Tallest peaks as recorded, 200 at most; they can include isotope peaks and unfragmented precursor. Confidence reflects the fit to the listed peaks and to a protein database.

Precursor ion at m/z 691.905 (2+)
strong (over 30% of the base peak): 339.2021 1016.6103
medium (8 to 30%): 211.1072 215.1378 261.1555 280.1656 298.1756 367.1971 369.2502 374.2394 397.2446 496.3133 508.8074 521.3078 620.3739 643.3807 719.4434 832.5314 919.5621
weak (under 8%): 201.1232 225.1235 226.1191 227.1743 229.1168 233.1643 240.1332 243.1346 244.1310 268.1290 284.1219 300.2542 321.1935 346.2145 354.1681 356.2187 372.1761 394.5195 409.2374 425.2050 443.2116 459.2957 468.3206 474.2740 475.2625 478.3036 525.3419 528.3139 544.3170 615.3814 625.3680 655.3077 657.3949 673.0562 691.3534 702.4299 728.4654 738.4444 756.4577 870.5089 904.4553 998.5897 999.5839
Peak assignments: 261.16 y2, 374.24 y3, 521.31 y4, 620.37 y5, 719.44 y6, 832.53 y7, 919.56 y8, 1016.61 y9, 508.81 y9++, 211.11 b2, 268.13 b3, 367.20 b4, 244.13 y2-NH3, 999.58 y9-NH3, 240.13 a3, 339.20 a4, 201.12 internal SL, 280.17 internal PSL-H2O, 298.18 internal PSL, 346.21 internal VVF, 397.24 internal VPSL, 459.30 internal LVVF, 474.27 internal VFLN, 496.31 internal PSLVV, 643.38 internal PSLVVF
Top candidate: [-17.0265]-QVGVPSLVVFLNK - likely, 80%; alternatively [-17.0265]-QVGVPSIVVFLNK - long shot, 20%
Leucine and isoleucine cannot be told apart here.
Measured neutral mass: 1381.795 Da

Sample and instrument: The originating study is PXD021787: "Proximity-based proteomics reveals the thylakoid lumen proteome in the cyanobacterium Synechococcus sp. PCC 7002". Species listed for the study: Synechococcus sp. and Picosynechococcus sp. PCC 7002. APEX2 proximity labelling was used to map the thylakoid lumen proteome of the cyanobacterium Synechococcus sp. PCC 7002. Biotinylated proteins from cells expressing lumen-targeted PsbU-APEX2 were compared with those from cells expressing cytoplasmic GFP-APEX2 (two independent samples each) by label-free proteomics. Recorded for this sample: strain: PCC 7002; material: cells; medium: A+ medium, 37 °C, continuous light; treatment: biotin-phenol 2.5 mM 30 min then H2O2 10 mM 1 min (APEX2 labelling); extract: streptavidin enrichment of biotinylated proteins, on-bead trypsin digest. Digestion of the proteins employed trypsin. Instrument | Q Exactive HF-X. Fragment m/z values are singly charged equivalents where a charge could be assigned, and as recorded otherwise.